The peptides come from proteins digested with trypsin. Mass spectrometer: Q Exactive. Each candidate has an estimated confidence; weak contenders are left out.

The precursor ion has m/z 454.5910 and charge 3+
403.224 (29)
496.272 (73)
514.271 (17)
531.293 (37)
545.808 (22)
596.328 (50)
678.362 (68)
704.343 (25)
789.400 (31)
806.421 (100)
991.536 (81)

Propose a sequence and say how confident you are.
GLTVK[Carbamidomethyl]QFQDLR (confidence 0.90)

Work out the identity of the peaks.
531.293 [y4]; 678.362 [y5]; 806.421 [y6]; 991.536 [y7]; 496.272 [y7^2+]; 545.808 [y8^2+]; 596.328 [y9^2+]; 514.271 [y4-NH3]; 789.400 [y6-NH3]

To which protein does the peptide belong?
Large ribosomal subunit protein uL10c (RPL10, Q9FY50), residues 72 to 82 (shared; other genes: 1).